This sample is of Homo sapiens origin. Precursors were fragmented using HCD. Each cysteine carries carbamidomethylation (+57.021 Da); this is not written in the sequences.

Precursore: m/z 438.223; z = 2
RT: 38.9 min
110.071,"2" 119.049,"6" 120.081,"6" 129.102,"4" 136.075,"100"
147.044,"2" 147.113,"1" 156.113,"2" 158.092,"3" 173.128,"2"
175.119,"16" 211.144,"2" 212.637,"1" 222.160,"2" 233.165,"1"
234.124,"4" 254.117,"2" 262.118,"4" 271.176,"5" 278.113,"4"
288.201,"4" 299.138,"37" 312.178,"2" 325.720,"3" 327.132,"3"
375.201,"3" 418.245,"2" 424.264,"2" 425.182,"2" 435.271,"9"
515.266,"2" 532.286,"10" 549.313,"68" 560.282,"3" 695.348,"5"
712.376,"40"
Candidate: YYNFLR
Confidence in the match: very high, 99%
Modifications: none; Elemental formula: C43H58N10O10; Calculated mass: 874.4337 Da; Backbone bonds with an ion: 5 of 5; From protein: Probable serine carboxypeptidase CPVL (CPVL, Q9H3G5); Protein's organism: Homo sapiens; Observed mass: 874.431 Da; Stretches of unproven order: none
Fragment assignments: 120.081: imm F, 136.075: imm Y, 158.092: y(1)-NH3, 175.119: y(1), 234.124: int NF-CO, 262.118: int NF, 271.176: y(2)-NH3, 278.113: int YN, 288.201: y(2), 299.138: a(2), 327.132: b(2), 375.201: int NFL, 418.245: y(3)-NH3, 425.182: int YNF, 435.271: y(3), 532.286: y(4)-NH3, 549.313: y(4), 695.348: y(5)-NH3, 712.376: y(5)